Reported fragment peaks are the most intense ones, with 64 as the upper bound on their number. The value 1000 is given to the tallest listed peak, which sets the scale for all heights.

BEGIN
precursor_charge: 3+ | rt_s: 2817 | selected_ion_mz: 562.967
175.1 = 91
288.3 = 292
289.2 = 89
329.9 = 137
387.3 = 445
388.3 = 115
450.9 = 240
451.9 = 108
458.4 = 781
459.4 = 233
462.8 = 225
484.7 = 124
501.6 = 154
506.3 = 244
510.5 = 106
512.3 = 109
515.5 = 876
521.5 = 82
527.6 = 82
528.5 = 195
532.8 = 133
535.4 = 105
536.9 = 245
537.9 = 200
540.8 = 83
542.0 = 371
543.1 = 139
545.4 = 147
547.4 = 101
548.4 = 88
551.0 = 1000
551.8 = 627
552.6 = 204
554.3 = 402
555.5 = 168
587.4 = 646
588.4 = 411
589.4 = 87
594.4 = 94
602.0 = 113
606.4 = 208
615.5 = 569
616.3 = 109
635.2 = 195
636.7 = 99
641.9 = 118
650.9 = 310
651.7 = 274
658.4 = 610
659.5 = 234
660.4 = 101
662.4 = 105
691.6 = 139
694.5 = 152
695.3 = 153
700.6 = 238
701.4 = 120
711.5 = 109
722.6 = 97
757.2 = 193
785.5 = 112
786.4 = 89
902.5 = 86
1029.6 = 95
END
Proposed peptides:
* LRELGSEDEAEAVLR, probability 99%
Formula: C70H119N21O27 | Share of listed intensity explained: 57% | Bonds covered: 9 of 14 | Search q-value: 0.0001 | Observed mass: 1685.879 Da | Residues whose order the peaks leave open: L1-L4, G5-E7
Fragment assignments:
- b10++, 551.0
- b9++, 515.5
- y4, 458.4
- y5, 587.4
- y6, 658.4
- b11++, 615.5
- y3, 387.3
- b10-H2O++, 542.0
- b12++, 650.9
- y2, 288.3
- b9-H2O++, 506.3
- b8++, 450.9
- b13++ or y13-H2O++, 700.6
- y6 M+1, 659.5
- y4 M+1, 459.4
- b11-H2O++, 606.4
- b14++, 757.2
- y6++, 329.9
- b12-H2O++, 641.9
- y3 M+1, 388.3
- b7, 785.5
- b4, 512.3
- b9, 1029.6
- y1, 175.1
- y8, 902.5

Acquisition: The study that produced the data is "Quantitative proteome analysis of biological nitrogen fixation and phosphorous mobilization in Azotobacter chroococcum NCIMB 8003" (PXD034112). Label-free quantitative proteomics of the free-living diazotroph Azotobacter chroococcum grown under nitrogen-fixing (diazotrophic) and/or phosphorus-mobilizing conditions. Cells were sampled at matched growth and consumption rates to compare proteome changes between conditions. The dataset was later reanalysed to test how statistical methods affect functional enrichment. Digested with trypsin. Data were collected with CID fragmentation on Orbitrap Fusion. Low-resolution MS/MS; allow 0.5 m/z on fragment masses.